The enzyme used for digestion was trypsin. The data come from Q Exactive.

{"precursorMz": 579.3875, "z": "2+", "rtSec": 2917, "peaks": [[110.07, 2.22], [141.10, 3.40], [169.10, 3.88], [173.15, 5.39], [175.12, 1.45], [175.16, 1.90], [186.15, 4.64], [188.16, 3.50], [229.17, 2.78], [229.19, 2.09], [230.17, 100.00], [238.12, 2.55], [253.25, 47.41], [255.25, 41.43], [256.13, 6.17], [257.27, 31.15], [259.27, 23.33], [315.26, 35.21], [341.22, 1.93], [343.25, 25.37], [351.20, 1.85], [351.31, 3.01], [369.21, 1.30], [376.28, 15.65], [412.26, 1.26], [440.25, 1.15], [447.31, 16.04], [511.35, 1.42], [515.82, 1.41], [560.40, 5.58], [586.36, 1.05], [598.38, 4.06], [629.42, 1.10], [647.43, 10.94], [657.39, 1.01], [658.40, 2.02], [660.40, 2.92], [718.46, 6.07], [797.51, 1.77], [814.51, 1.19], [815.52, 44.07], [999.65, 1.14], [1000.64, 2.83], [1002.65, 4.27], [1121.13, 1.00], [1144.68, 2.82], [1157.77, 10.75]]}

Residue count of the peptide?
Length: 7 residues.

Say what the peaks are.
- 230.17: intact tag
- 238.12: internal PAS-H2O
- 256.13: internal PAS
- 315.26: a1
- 343.25: b1
- 369.21: internal PASL
- 376.28: y1
- 440.25: internal PASLA
- 447.31: y2
- 511.35: b3
- 560.40: y3
- 598.38: b4
- 629.42: y4-H2O
- 647.43: y4
- 718.46: y5
- 797.51: y6-H2O
- 815.52: y6
- 1157.77: precursor

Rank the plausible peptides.
(tmt)-IPASLAK(tmt), probability 99%

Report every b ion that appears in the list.
b1, b3 and b4.

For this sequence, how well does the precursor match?
Since the calculated m/z is 579.3865, the error works out to +1.6 ppm.